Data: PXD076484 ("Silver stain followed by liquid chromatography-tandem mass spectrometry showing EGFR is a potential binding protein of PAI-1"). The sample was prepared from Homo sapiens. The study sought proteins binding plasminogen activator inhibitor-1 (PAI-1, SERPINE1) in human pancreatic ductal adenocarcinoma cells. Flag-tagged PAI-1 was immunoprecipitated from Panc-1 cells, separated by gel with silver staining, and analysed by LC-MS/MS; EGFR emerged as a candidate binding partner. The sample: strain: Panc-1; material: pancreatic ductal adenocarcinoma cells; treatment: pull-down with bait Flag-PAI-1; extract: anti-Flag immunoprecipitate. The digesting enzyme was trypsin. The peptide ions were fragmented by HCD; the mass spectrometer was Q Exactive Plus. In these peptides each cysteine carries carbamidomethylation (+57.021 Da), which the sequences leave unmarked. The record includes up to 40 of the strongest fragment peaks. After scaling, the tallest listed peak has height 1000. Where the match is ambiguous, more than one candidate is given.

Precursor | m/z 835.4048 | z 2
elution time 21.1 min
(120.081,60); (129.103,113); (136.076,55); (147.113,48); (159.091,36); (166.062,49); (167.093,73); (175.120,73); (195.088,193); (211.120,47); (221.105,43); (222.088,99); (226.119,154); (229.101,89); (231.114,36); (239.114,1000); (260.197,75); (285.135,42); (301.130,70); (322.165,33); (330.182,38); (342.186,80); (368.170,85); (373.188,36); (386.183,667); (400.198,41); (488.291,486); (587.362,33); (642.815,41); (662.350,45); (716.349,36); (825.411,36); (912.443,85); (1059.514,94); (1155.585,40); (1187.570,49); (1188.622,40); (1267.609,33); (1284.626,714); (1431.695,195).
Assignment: THFPQFSYSASIRE [0.99]
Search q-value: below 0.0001; Protein match: RAC-beta serine/threonine-protein kinase (AKT2, P31751); Protein positions: 468-481; Precursor neutral mass: 1668.795 Da
Labelled peaks:
662.350,y6+
825.411,y7+ +Y
912.443,y8+ +S
1059.514,y9+ +F
1187.570,y10+ +Q
1284.626,y11+ +P
642.815,y11++
1431.695,y12+ +F
716.349,y12++
239.114,b2+ +TH
386.183,b3+ +F
221.105,b2-H2O+
368.170,b3-H2O+
211.120,a2+
226.119,internal PQ
285.135,internal HF
373.188,internal FPQ
120.081,imm F
136.076,imm Y